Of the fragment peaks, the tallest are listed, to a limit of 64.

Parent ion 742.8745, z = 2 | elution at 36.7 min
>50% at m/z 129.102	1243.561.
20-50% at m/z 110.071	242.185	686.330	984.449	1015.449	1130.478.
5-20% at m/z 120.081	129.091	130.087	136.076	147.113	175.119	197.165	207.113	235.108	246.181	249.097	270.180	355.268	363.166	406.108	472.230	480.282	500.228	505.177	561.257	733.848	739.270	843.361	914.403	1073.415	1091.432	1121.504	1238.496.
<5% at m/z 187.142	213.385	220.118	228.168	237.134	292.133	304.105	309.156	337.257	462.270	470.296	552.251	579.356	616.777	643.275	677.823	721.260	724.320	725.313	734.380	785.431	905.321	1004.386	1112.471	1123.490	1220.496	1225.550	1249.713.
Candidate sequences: {"IKIDTATGSYMER": "firm"}
Formula: C63H105N17O22S; Theoretical neutral mass: 1483.7341 Da; Error: +0.2 ppm; Bonds covered: 7 of 12; Order taken from the database: T7-E12
Peaks accounted for: 175.119 (y(1)), 843.361 (y(7)), 914.403 (y(8)), 1015.449 (y(9)), 1130.478 (y(10)), 1243.561 (y(11)), 686.330 (y(12)^2+), 242.185 (b(2)), 355.268 (b(3)), 470.296 (b(4)), 1112.471 (y(10)-H2O), 1225.550 (y(11)-H2O), 677.823 (y(12)-NH3^2+), 337.257 (b(3)-H2O), 136.076 (imm Y)

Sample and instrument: Sample origin: Maribacter sp. MAR_2009_72. The sample: strain: MAR_2009_72 (DSM 29384); material: cells; medium: HaHa_100V with 0.3 g/L casamino acids; treatment: galactose; dose: 2 g/L; time: harvest at OD600 0.25. Cleavage enzyme: trypsin. Fragmentation: HCD; instrument: Q Exactive HF.